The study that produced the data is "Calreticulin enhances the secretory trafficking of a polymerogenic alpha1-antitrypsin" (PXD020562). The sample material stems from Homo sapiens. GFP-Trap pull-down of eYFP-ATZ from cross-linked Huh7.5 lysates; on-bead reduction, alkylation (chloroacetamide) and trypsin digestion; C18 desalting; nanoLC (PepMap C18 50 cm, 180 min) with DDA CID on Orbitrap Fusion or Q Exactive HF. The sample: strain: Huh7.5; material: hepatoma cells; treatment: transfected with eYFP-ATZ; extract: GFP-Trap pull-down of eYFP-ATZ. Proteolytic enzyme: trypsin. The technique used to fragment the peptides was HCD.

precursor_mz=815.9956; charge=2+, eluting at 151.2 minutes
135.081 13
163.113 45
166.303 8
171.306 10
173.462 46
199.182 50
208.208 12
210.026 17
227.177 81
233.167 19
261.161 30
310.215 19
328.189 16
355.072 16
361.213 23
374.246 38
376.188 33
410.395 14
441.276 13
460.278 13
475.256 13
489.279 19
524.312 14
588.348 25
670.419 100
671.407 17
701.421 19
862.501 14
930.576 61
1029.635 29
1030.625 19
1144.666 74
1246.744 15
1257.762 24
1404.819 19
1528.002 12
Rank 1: ILFLDVLFPLVVDK
P(correct): 99%
Mods: none
Chemical formula: C82H131N15O19
Calculated monoisotopic mass: 1629.9746 Da
Precursor mass error: +1.3 ppm
Share of listed intensity explained: 69%
Bonds covered: 8 of 13
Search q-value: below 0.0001
Protein: UDP-glucose:glycoprotein glucosyltransferase 1 (UGGT1, Q9NYU2)
Location: 1340-1353
Peak annotations: a2 = 199.182, b2 = 227.177, int(LF-28) = 233.167, int(LF) = 261.161, int(PLV) = 310.215, int(LDV) = 328.189, y3 = 361.213, b3 = 374.246, int(FLD) = 376.188, int(LDVL) = 441.276, y4 = 460.278, int(FLDV) = 475.256, int(PLVVD) = 524.312, y6 = 670.419, b6 = 701.421, y8 = 930.576, y9 = 1029.635, y10 = 1144.666, y11 = 1257.762, y12 = 1404.819